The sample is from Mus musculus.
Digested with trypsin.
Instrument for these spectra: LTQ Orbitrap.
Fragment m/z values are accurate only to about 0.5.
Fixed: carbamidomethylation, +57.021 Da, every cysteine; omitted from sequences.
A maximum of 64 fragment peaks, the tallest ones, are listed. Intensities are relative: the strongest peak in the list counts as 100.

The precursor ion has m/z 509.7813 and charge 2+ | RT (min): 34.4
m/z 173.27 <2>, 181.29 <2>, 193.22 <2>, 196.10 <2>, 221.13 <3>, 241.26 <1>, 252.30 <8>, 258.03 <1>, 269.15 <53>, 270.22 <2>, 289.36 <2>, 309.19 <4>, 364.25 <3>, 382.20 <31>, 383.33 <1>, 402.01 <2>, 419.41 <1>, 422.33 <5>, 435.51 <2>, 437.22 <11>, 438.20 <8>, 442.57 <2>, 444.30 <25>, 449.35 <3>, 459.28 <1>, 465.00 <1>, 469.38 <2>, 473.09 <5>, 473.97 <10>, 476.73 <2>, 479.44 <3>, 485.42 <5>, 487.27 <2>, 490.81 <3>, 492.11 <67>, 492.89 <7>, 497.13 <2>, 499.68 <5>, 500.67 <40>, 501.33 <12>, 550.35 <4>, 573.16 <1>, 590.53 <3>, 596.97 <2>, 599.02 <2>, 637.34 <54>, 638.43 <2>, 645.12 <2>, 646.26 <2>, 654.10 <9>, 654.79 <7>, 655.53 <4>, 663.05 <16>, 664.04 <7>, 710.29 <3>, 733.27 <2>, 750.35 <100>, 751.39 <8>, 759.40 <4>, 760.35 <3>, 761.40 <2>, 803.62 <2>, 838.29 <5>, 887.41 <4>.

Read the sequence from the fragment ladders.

The precursor's neutral mass is 1017.548 Da, given m/z 509.7813 and charge 2+.

y ladder (C-terminus first), start = water + proton (19.018):
y 181.29: +162.27 = a gap, left open
y 309.19: +127.90 = K/Q
y 422.33: +113.14 = L/I
y 550.35: +128.02 = K/Q
y 637.34: +86.99 = S
y 750.35: +113.01 = L/I
y 887.41: +137.06 = H
What remains between the final y ion and the whole peptide (MH+)? 131.15 = M

Here is the b series, read from the N-terminus and starting from a proton (1.007):
b2 269.15: +268.14 = tentatively H + M, order unknown
b3 382.20: +113.05 = L/I
b 710.29: +328.09 = a gap, left open
b 838.29: +128.00 = K/Q
Last b -> MH+ - H2O (whole peptide): 162.25 = a gap, left open

Combined: MHLS(K/Q)L(K/Q)[162.27]. These steps give only the mass of each gap. Each L may be isoleucine.

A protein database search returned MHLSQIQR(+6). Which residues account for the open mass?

162.27 = R(+6) (calculated 162.121)
The whole peptide comes to 1017.549 Da, against 1017.548 measured.

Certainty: 0.99
Fragment matches: 181.29 y1, 269.15 b2, 309.19 y2, 364.25 b3-18, 382.20 b3, 383.33 b3 13C, 422.33 y3, 444.30 y7^2, 500.67 prec-18^2, 550.35 y4, 637.34 y5, 638.43 y5 13C, 710.29 b6, 750.35 y6, 751.39 y6 13C, 838.29 b7, 887.41 y7